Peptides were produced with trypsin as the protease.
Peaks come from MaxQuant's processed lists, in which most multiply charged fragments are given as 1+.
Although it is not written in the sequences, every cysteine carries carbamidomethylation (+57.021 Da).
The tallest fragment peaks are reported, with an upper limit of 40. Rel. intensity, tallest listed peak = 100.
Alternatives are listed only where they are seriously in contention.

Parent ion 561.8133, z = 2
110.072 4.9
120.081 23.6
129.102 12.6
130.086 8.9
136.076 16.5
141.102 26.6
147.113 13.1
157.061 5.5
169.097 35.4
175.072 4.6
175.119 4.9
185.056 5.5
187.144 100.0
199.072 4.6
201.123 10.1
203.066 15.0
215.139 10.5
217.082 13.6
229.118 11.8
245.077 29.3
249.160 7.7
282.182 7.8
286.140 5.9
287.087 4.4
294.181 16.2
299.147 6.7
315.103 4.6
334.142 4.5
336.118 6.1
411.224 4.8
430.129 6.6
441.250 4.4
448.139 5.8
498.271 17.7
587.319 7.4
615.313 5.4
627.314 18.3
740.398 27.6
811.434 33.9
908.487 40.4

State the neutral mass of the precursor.
The neutral mass is 1121.612 Da, from (m/z − 1.00728) × 2.

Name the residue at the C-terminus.
That is lysine (K).

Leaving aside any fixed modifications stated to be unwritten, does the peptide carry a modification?
None.

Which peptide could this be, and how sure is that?
1. TIPAIEGFFK [99%]

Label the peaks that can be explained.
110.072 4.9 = unassigned
120.081 23.6 = Imm-F
129.102 12.6 = y1-H2O
130.086 8.9 = y1-NH3
136.076 16.5 = unassigned
141.102 26.6 = internal PA-CO
147.113 13.1 = y1
157.061 5.5 = unassigned
169.097 35.4 = internal PA
175.072 4.6 = unassigned
175.119 4.9 = unassigned
185.056 5.5 = unassigned
187.144 100.0 = a2
199.072 4.6 = unassigned
201.123 10.1 = unassigned
203.066 15.0 = unassigned
215.139 10.5 = b2
217.082 13.6 = unassigned
229.118 11.8 = unassigned
245.077 29.3 = unassigned
249.160 7.7 = unassigned
282.182 7.8 = internal IPA
286.140 5.9 = unassigned
287.087 4.4 = unassigned
294.181 16.2 = y2
299.147 6.7 = unassigned
315.103 4.6 = unassigned
334.142 4.5 = internal EGF
336.118 6.1 = unassigned
411.224 4.8 = internal PAIE
430.129 6.6 = unassigned
441.250 4.4 = y3
448.139 5.8 = unassigned
498.271 17.7 = y4
587.319 7.4 = unassigned
615.313 5.4 = internal PAIEGF
627.314 18.3 = y5
740.398 27.6 = y6
811.434 33.9 = y7
908.487 40.4 = y8

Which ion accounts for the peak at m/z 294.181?
The identity of the m/z 294.181 peak is y2: the last 2 residues (FK), charge 1+.